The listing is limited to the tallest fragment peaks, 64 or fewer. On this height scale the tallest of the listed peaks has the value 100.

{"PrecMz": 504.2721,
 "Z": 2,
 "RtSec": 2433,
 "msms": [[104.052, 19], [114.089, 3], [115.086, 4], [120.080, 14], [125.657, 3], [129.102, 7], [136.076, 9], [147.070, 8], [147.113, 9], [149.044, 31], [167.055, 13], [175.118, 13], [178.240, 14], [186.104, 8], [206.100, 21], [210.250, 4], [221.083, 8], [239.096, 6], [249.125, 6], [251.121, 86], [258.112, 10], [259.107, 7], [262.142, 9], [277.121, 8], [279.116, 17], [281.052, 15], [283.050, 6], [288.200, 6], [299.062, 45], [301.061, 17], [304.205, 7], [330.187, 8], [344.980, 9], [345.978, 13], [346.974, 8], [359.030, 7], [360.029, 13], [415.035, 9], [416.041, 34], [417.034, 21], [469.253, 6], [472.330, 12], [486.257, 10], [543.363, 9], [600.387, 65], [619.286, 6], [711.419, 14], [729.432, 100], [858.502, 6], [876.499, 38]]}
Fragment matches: 104.052 imm. M; 120.080 imm. F; 175.118 y1; 249.125 FE-CO internal; 251.121 a2; 259.107 FE-H2O internal; 277.121 FE internal; 279.116 b2; 288.200 y2; 472.330 y4; 543.363 y5; 600.387 y6; 711.419 y7-H2O; 729.432 y7; 876.499 y8
Top hit: MFEGAALLR (very high)
Elemental formula: C45H74N12O12S
Calculated mass: 1006.5270 Da
Error: +2.6 ppm
Cleavages seen: 7 of 8
Observed mass: 1006.530 Da

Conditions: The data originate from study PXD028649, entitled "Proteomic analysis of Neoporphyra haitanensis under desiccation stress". Sample: Pyropia haitanensis. The study asks how the intertidal red alga Neoporphyra haitanensis responds at the protein level to desiccation and rehydration cycling. Thalli were air-dried to set relative water contents and then rehydrated. These runs compare fully hydrated thalli with thalli dried to 5% relative water content, using label-free proteomics. Sample conditions: material: thalli; treatment: hydrated (control). Peptides were generated by digestion with trypsin. Setup: Orbitrap Fusion Lumos, HCD.